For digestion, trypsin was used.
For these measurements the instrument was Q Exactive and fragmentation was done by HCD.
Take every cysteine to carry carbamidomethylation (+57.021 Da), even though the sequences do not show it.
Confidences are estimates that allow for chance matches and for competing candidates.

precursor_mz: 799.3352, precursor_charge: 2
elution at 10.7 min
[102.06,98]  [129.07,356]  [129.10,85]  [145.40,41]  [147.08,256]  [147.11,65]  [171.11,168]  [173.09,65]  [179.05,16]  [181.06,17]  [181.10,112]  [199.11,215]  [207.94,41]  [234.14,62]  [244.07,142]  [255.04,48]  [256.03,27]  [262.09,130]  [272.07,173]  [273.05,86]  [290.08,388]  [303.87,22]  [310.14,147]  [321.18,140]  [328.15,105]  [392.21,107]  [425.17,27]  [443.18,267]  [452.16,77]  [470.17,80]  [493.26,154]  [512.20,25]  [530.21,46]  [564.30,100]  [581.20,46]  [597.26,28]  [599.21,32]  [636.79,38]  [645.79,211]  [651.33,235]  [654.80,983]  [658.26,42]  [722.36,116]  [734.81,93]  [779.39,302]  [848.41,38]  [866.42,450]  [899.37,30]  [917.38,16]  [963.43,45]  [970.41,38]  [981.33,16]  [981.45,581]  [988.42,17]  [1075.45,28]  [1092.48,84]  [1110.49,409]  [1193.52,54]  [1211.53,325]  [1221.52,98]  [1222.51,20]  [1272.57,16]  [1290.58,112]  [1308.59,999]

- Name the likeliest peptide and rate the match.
  ECPTEDSGASATASSK (0.99)

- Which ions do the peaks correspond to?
    147.11 y1
  234.14 y2
  321.18 y3
  392.21 y4
  493.26 y5
  564.30 y6
  651.33 y7
  722.36 y8
  779.39 y9
  866.42 y10
  981.45 y11
  1110.49 y12
  1211.53 y13
  1308.59 y14
  654.80 y14^2+
  734.81 y15^2+
  290.08 b2
  129.10 y1-H2O
  848.41 y10-H2O
  963.43 y11-H2O
  1092.48 y12-H2O
  1193.52 y13-H2O
  597.26 y13-H2O^2+
  1290.58 y14-H2O
  645.79 y14-H2O^2+
  272.07 b2-H2O
  470.17 b4-H2O
  599.21 b5-H2O
  102.06 a1
  262.09 a2
  129.07 int. GA
  171.11 int. PT-CO
  173.09 int. AT
  181.10 int. PT-H2O
  199.11 int. PT
  310.14 int. PTE-H2O
  328.15 int. PTE
  443.18 int. PTED
  530.21 int. PTEDS

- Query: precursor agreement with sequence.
  Error in ppm: -0.9 (calculated m/z 799.3359).

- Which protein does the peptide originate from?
  Nascent polypeptide-associated complex subunit alpha, muscle-specific form (NACA, E9PAV3), residues 769 to 784.

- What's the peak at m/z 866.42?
  The ion y10 gives the peak at m/z 866.42; it corresponds to the last 10 residues (SGASATASSK), charge 1+.